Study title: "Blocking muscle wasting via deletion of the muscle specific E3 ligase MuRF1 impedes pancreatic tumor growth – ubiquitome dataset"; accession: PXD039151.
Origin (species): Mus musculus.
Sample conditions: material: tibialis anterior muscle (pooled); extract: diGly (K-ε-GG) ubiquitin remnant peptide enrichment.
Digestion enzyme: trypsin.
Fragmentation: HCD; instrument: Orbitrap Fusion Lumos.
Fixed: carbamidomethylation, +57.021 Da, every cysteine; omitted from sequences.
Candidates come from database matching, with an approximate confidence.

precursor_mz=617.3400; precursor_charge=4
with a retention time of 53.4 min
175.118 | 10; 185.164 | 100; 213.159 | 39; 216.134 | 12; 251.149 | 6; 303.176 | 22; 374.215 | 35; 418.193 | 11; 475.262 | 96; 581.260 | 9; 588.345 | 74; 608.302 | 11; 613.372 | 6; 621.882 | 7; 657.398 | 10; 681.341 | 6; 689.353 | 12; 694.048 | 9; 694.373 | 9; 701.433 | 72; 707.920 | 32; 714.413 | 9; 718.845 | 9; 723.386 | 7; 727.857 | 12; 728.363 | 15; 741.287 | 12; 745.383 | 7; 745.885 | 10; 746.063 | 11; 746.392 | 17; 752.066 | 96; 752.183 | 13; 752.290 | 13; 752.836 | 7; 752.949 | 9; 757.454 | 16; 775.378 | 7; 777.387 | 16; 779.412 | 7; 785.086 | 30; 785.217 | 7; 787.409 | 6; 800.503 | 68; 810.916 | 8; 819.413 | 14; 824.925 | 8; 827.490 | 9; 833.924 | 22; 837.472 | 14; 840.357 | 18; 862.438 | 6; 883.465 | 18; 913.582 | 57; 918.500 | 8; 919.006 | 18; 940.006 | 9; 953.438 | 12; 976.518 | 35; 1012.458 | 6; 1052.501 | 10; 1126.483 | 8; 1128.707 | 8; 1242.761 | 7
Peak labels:
175.118,y1+
303.176,y3+
374.215,y4+
475.262,y5+
588.345,y6+
701.433,y7+
800.503,y8+
913.582,y9+
1128.707,y11+
1242.761,y12+
621.882,y12++
657.398,y13++
707.920,y14++
757.454,y15++
837.472,y16++
919.006,y17++
976.518,y18++
694.048,y19+++
752.066,y21+++
785.086,y22+++
213.159,b2+
953.438,b8+
1052.501,b9+
777.387,b14++
833.924,b15++
883.465,b16++
940.006,b17++
613.372,y12-NH3++
824.925,b15-H2O++
185.164,a2+
216.134,int(SK)
418.193,int(SSKD)
Peptide candidates: {"IVSSKDYCVTANSKLVIITAGAR": 0.99}
Modified residues: only the fixed ones
Backbone bonds with an ion: 19 of 22
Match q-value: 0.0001
Protein match: L-lactate dehydrogenase A chain (Ldha, P06151)
Residues: 77-99
Measured neutral mass: 2465.331 Da